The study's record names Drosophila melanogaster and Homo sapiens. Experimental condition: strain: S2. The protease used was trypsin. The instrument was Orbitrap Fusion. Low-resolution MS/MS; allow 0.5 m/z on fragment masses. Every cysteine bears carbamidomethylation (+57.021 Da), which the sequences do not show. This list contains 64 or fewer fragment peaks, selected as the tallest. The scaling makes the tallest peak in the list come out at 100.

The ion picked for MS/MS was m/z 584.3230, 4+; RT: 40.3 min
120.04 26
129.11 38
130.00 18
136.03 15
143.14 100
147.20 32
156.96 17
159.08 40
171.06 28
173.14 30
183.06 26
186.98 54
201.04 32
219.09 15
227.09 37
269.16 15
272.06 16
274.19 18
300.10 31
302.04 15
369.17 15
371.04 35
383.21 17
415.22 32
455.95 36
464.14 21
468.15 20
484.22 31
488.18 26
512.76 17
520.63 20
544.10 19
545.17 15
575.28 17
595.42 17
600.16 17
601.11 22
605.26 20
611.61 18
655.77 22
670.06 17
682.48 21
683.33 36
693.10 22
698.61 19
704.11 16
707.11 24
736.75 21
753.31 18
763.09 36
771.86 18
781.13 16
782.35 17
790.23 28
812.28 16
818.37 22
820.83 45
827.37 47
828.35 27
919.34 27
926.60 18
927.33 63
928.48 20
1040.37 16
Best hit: GLEAIPLSVDLWIHYLMHVK
Conf.: 99%
Chemical formula: C111H172N26O27S
Error: +1.0 ppm
Intensity explained: 34%
Bonds covered: 10 of 19
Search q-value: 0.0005
From protein: Pre-mRNA-processing factor 39 (Prp39, Q7KRW8)
Residues: 439-458
Species: Drosophila melanogaster
Observed mass: 2333.263 Da
Stretches of unproven order: G1-L2, P6-L7, S8-W12, Y15-M17, H18-V19
Matched peaks: 129.11 (y1-18), 136.03 (immonium Y), 143.14 (a2), 147.20 (y1), 159.08 (immonium W), 171.06 (b2), 272.06 (a3), 300.10 (b3), 371.04 (b4), 383.21 (y3), 484.22 (b5), 790.23 (y6), 820.83 (y13^2), 927.33 (y7), 928.48 (y7 13C), 1040.37 (y8)